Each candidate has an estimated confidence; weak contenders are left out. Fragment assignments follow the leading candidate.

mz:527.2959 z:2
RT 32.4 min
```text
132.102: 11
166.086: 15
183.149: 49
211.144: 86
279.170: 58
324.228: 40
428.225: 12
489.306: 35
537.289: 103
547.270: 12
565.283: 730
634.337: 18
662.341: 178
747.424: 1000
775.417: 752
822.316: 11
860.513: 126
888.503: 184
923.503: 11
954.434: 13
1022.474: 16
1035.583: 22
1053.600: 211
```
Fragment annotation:
166.086 → y1
279.170 → y2
489.306 → y4
428.225 → b4
565.283 → b5
662.341 → b6
775.417 → b7
888.503 → b8
547.270 → b5-18
537.289 → a5
634.337 → a6
747.424 → a7
860.513 → a8
183.149 → PL-28 internal
211.144 → PL internal
324.228 → PLI internal
Peptide matches:
* RPSSHPLIF (confidence 0.99)
Mods: none | Elemental formula: C49H76N14O12 | Precursor error: +0.5 ppm | Explained intensity: 92% | Backbone bonds with an ion: 5 of 8 | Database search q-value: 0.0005 | Taxon: Homo sapiens | Order not fixed by the main ion series: R1-S4

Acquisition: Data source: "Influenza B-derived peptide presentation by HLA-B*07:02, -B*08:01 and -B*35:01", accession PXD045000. The sample analysed here came from Homo sapiens. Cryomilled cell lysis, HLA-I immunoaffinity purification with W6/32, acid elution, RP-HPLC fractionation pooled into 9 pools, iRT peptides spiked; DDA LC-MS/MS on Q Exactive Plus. The workflow contained no protease digestion step.